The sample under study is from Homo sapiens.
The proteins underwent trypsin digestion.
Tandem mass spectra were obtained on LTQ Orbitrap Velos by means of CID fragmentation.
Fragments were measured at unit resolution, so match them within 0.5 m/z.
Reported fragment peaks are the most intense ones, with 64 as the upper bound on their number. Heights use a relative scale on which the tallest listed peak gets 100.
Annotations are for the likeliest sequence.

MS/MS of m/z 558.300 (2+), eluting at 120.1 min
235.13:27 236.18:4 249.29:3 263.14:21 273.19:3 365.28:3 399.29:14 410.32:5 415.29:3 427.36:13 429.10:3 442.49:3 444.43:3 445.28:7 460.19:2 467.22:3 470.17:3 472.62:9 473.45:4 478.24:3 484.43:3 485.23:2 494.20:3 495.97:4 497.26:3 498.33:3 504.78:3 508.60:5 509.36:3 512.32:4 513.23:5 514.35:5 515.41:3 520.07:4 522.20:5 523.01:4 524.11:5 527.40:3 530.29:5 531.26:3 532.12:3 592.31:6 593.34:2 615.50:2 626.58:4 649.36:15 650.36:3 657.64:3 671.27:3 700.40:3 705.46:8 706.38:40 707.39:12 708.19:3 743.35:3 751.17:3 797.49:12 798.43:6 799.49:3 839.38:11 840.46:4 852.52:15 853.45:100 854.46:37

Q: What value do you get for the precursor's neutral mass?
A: The expression (m/z − 1.00728) × 2 evaluates to 1114.585 Da.

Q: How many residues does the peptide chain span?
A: Its length is 9 residues.

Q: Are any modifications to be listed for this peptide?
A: Yes, list a heavy SILAC label on R9.

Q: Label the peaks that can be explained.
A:
y3 +FIR(+10.01) 445.28
y4 +F 592.31
y5 +G 649.36
y6 +G 706.38
y7 +F 853.45
b2 +VY 263.14
b4 +FG 467.22
b6 +GF 671.27
a2 235.13
y7++ or y3-H2O 427.36
y4 iso1 593.34
y5 iso1 650.36
y6 iso1 707.39
y7 iso1 854.46

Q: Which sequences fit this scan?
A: VYFGGFFIR(+10.01), 99%

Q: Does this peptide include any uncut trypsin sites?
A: Missed sites: 0.

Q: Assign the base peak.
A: m/z 853.45 corresponds to y7, i.e. the last 7 residues (FGGFFIR), charge 1+.

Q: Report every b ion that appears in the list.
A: b2, b4 and b6.

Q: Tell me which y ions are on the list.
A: y3, y4, y5, y6 and y7.